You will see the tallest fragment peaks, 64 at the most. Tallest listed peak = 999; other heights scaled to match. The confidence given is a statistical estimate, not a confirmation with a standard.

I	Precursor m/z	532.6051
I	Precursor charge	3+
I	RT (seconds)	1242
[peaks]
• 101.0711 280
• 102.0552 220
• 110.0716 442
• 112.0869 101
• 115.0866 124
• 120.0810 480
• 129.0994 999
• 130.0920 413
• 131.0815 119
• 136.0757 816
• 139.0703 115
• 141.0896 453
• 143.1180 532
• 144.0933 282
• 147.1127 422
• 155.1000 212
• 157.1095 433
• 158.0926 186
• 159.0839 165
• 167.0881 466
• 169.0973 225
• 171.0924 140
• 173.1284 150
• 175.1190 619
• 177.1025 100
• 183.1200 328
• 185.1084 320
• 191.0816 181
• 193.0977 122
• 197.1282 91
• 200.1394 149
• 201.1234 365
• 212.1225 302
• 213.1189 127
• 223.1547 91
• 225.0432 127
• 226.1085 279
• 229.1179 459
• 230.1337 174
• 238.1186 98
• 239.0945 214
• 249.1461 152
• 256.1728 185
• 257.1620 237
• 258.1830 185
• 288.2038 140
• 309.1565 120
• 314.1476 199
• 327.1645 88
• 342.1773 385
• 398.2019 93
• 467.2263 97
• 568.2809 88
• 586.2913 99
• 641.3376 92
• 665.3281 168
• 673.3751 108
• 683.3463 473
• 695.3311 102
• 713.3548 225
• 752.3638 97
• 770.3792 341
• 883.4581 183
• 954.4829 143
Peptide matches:
1) LDSPAGTALSPSGH[Carbamidomethyl]TK (outside chance, 35%)
Measured neutral mass: 1594.793 Da
Assignments:
110.07 imm(H)
147.11 y1
201.12 a2
229.12 b2
327.16 internal-PAGT
342.18 y6 2+
398.20 internal-PAGTA
568.28 y5-H2O
586.29 y5
683.35 y6
695.33 b8-H2O
752.36 y7-H2O
770.38 y7
883.46 y8

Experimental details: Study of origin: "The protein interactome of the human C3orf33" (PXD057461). The analysed material came from Homo sapiens. Proteolysis was carried out with trypsin. Instrument | Q Exactive.